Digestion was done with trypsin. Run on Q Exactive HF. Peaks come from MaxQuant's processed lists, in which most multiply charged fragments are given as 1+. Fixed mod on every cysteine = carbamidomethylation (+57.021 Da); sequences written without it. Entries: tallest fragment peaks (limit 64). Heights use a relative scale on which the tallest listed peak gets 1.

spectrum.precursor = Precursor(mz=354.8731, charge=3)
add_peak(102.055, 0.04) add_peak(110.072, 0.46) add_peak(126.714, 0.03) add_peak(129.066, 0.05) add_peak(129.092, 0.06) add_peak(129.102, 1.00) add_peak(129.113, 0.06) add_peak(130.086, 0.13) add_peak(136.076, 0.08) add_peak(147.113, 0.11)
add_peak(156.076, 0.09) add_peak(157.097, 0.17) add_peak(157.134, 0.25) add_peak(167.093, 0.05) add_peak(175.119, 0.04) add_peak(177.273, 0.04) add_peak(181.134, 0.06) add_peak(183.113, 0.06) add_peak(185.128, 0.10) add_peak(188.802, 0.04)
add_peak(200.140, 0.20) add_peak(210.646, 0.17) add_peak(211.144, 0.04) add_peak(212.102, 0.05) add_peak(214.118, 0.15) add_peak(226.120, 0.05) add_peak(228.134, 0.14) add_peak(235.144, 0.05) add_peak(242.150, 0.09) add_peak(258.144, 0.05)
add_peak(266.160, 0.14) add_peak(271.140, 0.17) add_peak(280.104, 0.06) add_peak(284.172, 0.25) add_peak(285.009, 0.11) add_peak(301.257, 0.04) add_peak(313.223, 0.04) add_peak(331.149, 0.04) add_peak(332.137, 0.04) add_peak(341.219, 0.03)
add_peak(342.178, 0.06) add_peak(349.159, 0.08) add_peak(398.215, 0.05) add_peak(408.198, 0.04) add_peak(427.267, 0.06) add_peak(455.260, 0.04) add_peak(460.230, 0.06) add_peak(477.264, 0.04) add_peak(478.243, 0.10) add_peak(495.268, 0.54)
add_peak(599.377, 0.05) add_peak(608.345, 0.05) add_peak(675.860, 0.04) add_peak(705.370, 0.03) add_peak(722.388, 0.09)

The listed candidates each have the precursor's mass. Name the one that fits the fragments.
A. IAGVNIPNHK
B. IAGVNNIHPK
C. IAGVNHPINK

Result: A, IAGVNIPNHK.

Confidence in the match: 0.99
What each peak is: 129.102 [y1-H2O], 495.268 [y4], 110.072 [immonium H], 157.134 [a2], 284.172 [y2], 271.140 [internal GVN], 266.160 [y2-H2O], 228.134 [internal AGV], 130.086 [y1-NH3], 147.113 [y1], 478.243 [y4-NH3], 185.128 [b2], 242.150 [b3], 722.388 [y6], 349.159 [internal PNH], 427.267 [a5], 342.178 [internal AGVN], 608.345 [y5], 398.215 [y3], 313.223 [a4], 455.260 [b5], 705.370 [y6-NH3], 341.219 [b4]